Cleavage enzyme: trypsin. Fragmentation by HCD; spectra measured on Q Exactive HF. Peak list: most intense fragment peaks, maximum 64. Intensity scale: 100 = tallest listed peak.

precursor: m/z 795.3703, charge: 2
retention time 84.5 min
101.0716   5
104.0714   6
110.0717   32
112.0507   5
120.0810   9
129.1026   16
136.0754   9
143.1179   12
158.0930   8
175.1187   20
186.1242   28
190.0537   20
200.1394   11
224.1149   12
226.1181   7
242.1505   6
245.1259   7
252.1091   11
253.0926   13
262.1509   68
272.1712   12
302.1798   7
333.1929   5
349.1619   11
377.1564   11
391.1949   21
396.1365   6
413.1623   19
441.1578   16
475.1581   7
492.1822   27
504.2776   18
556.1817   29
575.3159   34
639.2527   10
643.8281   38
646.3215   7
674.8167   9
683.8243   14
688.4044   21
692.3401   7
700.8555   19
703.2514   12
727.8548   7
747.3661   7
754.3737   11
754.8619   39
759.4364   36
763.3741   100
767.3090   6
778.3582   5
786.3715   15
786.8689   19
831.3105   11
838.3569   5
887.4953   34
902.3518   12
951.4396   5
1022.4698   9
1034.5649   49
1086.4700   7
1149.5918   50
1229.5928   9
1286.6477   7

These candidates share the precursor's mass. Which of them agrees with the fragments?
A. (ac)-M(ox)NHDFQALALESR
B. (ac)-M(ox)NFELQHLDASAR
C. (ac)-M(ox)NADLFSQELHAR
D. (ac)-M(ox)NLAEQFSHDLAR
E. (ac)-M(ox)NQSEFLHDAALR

(ac)-M(ox)NHDFQALALESR (A). Matched b and y ions stand at 20 for A, 6 for B, 5 for C, 5 for D and 5 for E.

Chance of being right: 99%
Assigned peaks:
ion	m/z
immonium Q	101.0716
immonium H	110.0717
immonium F	120.0810
y1-NH3	158.0930
y1	175.1187
b1	190.0537
int(NH-CO)	224.1149
y2-NH3	245.1259
int(NH)	252.1091
int(HD)	253.0926
y2	262.1509
b3-CH4SO	377.1564
y3	391.1949
a3	413.1623
b3	441.1578
b4-CH4SO	492.1822
y4	504.2776
b4	556.1817
y5	575.3159
b5-CH4SO	639.2527
y11++	643.8281
y6	688.4044
y12-NH3++	692.3401
y12++	700.8555
b5	703.2514
y7	759.4364
precursor-CH4SO++	763.3741
b6-CH4SO	767.3090
precursor-H2O++	786.3715
precursor-NH3++	786.8689
b6	831.3105
y8	887.4953
b7	902.3518
b8-CH4SO	951.4396
b9-CH4SO	1022.4698
y9	1034.5649
b9	1086.4700
y10	1149.5918
y11	1286.6477